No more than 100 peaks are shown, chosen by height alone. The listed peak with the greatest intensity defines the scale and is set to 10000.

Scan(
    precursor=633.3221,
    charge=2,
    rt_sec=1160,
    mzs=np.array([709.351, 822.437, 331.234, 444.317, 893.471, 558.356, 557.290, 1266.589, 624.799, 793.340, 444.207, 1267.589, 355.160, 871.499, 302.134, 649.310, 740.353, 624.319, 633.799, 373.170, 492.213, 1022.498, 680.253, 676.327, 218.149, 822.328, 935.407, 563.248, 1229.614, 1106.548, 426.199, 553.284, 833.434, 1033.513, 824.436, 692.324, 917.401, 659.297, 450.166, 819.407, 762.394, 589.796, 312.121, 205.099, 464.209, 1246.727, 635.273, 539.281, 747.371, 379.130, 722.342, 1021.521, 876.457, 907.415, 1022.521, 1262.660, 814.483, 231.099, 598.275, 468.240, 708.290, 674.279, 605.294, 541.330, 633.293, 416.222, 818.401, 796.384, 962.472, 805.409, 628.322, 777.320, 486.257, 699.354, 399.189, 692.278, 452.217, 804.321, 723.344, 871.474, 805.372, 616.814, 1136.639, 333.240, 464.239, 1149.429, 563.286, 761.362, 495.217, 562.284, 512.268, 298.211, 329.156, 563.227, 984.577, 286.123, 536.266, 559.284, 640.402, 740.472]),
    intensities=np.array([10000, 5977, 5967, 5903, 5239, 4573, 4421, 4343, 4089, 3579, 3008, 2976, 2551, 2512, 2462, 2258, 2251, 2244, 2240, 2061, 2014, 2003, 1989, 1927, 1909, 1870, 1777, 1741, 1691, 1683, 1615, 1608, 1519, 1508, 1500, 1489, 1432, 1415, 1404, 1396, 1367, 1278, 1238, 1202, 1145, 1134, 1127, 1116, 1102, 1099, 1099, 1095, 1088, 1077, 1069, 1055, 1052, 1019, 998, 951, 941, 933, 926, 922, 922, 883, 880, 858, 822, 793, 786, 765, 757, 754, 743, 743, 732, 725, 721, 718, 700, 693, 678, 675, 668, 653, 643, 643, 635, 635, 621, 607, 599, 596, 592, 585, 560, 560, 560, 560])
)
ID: AATEALC[+47.9847]NLLAK, 90%
Mods: trioxidation on C7
Molecular formula: C52H92N14O20S
Monoisotopic mass: 1264.6333 Da
Explained intensity: 50%
Bonds covered: 8 of 11
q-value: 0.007
Fragment annotation: 218.149 y2, 231.099 internal TE, 298.211 internal LLA, 302.134 internal ATE, 331.234 y3, 355.160 b4-H2O, 373.170 b4, 379.130 internal LC[+47.9847]N, 426.199 b5-H2O, 444.207 b5, 444.317 y4, 450.166 internal ALC[+47.9847]N, 492.213 internal LC[+47.9847]NL, 539.281 b6-H2O, 541.330 y5-NH3, 553.284 y10-H2O++, 557.290 b6, 558.356 y5, 562.284 y10++, 624.319 prec-H2O++, 692.324 y6-NH3, 708.290 b7, 709.351 y6, 804.321 b8-H2O, 805.409 y7-NH3, 822.328 b8, 822.437 y7, 876.457 y8-NH3, 893.471 y8, 907.415 a9, 917.401 b9-H2O, 935.407 b9, 1106.548 y10-NH3

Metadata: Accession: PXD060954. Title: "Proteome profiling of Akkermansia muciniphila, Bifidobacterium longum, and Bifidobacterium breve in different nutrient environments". The sample was obtained from Akkermansia muciniphila ATCC BAA-835. The study asks how glycans shape growth and protein expression of Akkermansia muciniphila, Bifidobacterium breve and Bifidobacterium longum in monoculture and pairwise co-culture. Cultures were grown anaerobically for 24 h in BHI base medium alone or with glucose + N-acetylglucosamine, mucin or arabinoxylan, with three biological replicates each, and analysed by label-free proteomics. Recorded for this sample: strain: ATCC BAA-835; treatment: monoculture; medium: BHI base medium; material: cell pellet; time: 24 h. The digestion used trypsin. The measurements were made on timsTOF Pro.